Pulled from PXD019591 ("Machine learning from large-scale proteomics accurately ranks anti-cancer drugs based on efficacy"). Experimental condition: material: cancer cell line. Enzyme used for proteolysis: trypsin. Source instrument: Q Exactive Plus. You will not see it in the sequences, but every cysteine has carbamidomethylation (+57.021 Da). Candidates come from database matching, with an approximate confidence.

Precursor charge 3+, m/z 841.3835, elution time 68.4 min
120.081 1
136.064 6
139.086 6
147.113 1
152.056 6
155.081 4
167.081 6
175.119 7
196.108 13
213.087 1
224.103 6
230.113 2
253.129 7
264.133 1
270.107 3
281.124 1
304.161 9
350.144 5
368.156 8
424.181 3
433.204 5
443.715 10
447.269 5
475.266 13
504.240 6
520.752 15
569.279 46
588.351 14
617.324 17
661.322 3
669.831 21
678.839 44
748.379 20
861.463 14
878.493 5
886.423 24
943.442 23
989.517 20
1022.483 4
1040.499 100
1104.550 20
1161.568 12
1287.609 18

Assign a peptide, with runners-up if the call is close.
[-17.0265]-QLLHLCLQDGGS[+79.9663]PPGPGDLAEER (99%)

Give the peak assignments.
1040.499: y10
569.279: y11^2
886.423: y8
943.442: y9
748.379: b6
989.517: b8
1104.550: b9
1287.609: b12-H3PO4
617.324: y5
520.752: y10^2
861.463: b7
588.351: b5
475.266: b4
1161.568: b10
443.715: y8^2
304.161: y2
175.119: y1
504.240: y4
447.269: a4
433.204: y3
1022.483: y10-H2O
155.081: internal PG
424.181: internal PGPGD
270.107: internal PGD

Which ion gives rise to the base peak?
The ion y10 gives the peak at m/z 1040.499; it corresponds to the last 10 residues (PGPGDLAEER), charge 1+.

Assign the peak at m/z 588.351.
m/z 588.351 is b5: the first 5 residues (QLLHL), charge 1+.